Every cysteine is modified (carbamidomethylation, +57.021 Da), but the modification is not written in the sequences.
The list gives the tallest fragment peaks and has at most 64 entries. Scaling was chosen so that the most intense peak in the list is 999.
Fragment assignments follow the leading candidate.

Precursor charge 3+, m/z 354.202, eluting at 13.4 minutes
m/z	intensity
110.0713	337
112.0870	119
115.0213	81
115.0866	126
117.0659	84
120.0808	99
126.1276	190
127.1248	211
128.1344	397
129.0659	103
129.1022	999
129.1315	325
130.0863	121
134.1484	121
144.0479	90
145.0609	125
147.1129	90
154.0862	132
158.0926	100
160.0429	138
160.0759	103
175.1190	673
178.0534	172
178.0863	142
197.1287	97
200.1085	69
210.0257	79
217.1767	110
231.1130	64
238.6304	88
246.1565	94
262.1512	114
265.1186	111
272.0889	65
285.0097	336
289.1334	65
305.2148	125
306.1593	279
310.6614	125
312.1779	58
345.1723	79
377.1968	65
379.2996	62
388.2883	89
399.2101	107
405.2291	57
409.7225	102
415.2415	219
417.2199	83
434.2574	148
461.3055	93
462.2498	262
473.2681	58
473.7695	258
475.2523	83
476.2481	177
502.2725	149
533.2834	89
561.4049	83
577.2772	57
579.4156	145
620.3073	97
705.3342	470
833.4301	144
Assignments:
175.1190: y1 +R
306.1593: y2 +M
405.2291: y3 +V
462.2498: y4 +G
577.2772: y5 +D
705.3342: y7 +GA
833.4301: y8 +K
417.2199: y8 2+
158.0926: y1-NH3
289.1334: y2-NH3
112.0870: R-NH3 immonium
Proposed sequence: VKKGADGVMR
Probability correct: 99%
PTMs: none
Elemental formula: C44H81N15O13S
Calculated mass: 1059.5859 Da
Matched intensity: 23%
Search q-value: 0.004
Protein's organism: Mus musculus
Neutral mass: 1059.584 Da

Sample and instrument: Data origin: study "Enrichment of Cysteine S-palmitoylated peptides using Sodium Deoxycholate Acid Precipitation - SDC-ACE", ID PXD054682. Species in the dataset: Acyrthosiphon pisum and Mus musculus. Carbonate membrane enrichment, NEM blocking of free cysteines, Lys-C/trypsin digestion, TMTpro labelling, SDC acid precipitation, DTT de-palmitoylation and iodoacetamide alkylation, high-pH RP fractionation into 20 fractions; nanoLC C18, Orbitrap Exploris 480, HCD. Conditions of this sample: material: tissue membrane protein fraction (pooled TMT mix of six tissues); tmt channels: kidney, heart, brain, liver, brown adipose tissue, white adipose tissue (2 replicates each), tissue mixture; extract: SDC-ACE enriched de-palmitoylated peptides; method: TMTpro labelling, high pH RP fractionation, Orbitrap Exploris 480, HCD; fraction: high pH fraction 03. Proteins were cut into peptides with trypsin. Fragmented using HCD.